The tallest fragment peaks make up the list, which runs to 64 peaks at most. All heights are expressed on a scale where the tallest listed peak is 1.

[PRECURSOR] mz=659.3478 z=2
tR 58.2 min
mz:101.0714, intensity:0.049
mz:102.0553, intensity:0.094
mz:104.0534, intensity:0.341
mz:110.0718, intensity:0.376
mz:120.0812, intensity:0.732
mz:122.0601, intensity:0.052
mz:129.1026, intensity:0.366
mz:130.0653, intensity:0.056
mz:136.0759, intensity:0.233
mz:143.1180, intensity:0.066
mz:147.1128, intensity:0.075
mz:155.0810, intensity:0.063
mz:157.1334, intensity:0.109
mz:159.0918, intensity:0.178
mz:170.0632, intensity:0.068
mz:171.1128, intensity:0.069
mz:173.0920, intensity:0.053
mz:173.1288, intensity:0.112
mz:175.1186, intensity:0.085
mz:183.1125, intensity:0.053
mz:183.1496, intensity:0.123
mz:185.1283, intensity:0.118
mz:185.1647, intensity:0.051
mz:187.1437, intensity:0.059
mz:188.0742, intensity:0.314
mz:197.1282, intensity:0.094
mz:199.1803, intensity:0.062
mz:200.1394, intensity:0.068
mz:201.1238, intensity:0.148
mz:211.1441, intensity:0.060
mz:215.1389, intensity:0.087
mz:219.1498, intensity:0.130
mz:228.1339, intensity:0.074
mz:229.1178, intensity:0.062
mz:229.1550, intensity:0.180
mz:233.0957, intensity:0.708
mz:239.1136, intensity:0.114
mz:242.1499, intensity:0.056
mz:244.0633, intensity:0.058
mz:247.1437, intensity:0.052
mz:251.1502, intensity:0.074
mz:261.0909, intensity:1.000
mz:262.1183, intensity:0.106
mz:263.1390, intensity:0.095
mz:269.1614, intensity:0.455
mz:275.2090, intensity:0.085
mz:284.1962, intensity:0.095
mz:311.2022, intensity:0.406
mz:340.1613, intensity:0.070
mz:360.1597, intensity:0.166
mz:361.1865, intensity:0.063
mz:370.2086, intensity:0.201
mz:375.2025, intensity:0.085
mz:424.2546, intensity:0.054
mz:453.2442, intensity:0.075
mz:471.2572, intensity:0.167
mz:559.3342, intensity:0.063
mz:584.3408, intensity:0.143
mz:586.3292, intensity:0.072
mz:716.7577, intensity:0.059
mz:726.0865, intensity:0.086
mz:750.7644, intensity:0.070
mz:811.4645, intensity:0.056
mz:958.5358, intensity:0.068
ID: MEVFNLLTTHI
Reliability: confident
Mods: none | Calculated monoisotopic mass: 1316.6799 Da | Precursor error: +0.9 ppm | Matched intensity: 61% | Cleavages seen: 7 of 10 | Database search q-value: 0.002 | Precursor neutral mass: 1316.681 Da | Termini: one end was not made by the enzyme | Stretches of unproven order: M1-E2, N5-L6, H10-I11
Matched peaks: y2 269.1614, y3 370.2086, y4 471.2572, y5 584.3408, y7 811.4645, y8 958.5358, b2 261.0909, b3 360.1597, y2-H2O 251.1502, y4-H2O 453.2442, a2 233.0957, int LT-CO 187.1437, int LT-H2O 197.1282, int NL-CO 200.1394, int EV-CO 201.1238, int LT 215.1389, int VF-CO 219.1498, int NL 228.1339, int EV 229.1178, int TH 239.1136, int VF 247.1437, int FN 262.1183, int TTH 340.1613, int VFN 361.1865, int FNL 375.2025, immonium E 102.0553, immonium M 104.0534, immonium H 110.0718, immonium F 120.0812

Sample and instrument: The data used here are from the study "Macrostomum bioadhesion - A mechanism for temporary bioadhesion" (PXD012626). The biological material was derived from Macrostomum lignano. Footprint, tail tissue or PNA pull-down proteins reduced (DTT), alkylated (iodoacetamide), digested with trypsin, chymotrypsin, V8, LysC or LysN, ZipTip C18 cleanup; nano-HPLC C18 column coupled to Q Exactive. The sample: strain: DV1. Cleaved with trypsin. The peptide ions were fragmented by HCD; the mass spectrometer was Q Exactive.